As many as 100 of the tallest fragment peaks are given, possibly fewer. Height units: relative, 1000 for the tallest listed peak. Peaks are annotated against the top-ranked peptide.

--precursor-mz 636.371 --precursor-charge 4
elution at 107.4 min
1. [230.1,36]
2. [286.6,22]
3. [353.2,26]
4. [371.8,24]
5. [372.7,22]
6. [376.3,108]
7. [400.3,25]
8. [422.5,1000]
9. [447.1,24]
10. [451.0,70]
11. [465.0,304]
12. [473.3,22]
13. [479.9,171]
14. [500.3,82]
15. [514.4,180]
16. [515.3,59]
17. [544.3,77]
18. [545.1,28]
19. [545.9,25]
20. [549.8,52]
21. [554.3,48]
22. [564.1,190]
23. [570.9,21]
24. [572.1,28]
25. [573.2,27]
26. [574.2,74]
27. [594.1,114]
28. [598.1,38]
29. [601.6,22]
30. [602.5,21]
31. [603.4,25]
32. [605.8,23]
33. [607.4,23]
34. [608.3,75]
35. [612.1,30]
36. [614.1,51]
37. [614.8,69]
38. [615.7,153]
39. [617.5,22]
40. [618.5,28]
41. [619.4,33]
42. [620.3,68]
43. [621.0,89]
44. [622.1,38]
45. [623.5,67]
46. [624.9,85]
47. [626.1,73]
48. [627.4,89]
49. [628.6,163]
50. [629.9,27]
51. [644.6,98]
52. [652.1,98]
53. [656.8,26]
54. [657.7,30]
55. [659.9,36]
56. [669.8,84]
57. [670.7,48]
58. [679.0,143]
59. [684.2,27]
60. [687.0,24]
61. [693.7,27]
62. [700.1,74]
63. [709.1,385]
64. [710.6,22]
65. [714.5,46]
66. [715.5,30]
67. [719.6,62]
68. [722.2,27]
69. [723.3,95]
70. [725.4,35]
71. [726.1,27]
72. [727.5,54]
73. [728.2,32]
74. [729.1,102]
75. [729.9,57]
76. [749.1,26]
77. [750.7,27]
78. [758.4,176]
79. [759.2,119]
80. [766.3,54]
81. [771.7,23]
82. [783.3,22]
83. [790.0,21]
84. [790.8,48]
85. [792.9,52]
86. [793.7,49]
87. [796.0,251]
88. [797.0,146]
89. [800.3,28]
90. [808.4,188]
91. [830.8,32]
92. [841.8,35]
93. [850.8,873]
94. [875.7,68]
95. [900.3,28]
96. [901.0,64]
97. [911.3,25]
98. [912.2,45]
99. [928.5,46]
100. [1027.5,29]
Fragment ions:
y1 +K[+229.1629]	376.3
y5^2+	422.5
y6^2+ +D	479.9
y8^2+ +VE	594.1
y9^2+ +T	644.6
y10^2+ +E	709.1
y11^2+ +V	758.4
y12^2+ +V	808.4
b6	928.5
b6^2+	465.0
b7 +V	1027.5
b8^2+ +V	564.1
b9^2+ +E	628.6
b10^2+ +T	679.0
b13^2+ +VED	850.8
b17^3+	723.3
b10-H2O^2+	669.8
b7^2+ or y2-H2O	514.4
Possible peptides:
#1 [+229.1629]-RGEK[+42.0106]GEVVETVEDVIVRK[+229.1629] 99%
Elemental formula: C105[13C]8H194N28[15N]2O35 | Monoisotopic mass: 2541.4532 Da | Matched intensity: 52% | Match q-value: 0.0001 | Protein: Bromodomain-containing protein 8 (BRD8, Q9H0E9) | Species: Homo sapiens | Observed mass: 2541.455 Da | Order taken from the database: R1-E6, V11-E12, V14-R17

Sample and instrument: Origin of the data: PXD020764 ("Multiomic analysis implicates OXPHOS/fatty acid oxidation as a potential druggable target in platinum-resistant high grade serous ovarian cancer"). The sample is from Homo sapiens. Paired high grade serous ovarian cancer cell lines taken from three patients before and after acquiring platinum resistance were treated with carboplatin (8 and 24 hours) or vehicle, in biological triplicate, and profiled by multiomics to find pathways linked to resistance. These runs are the acetylome of the cell lines, multiplexed as six TMT-10plex groups, each with a pooled bridge channel. Experimental condition: material: cells; health: high grade serous ovarian cancer; extract: acetyl-lysine peptide enrichment (acetylome); multiplexed conditions: cell line pairs (platinum-sensitive and resistant), carboplatin 8 h, 24 h or vehicle, plus bridge channel. Peptides were generated by digestion with trypsin. Instrument and fragmentation method: Orbitrap Fusion, CID. Fragment tolerance: 0.5 m/z.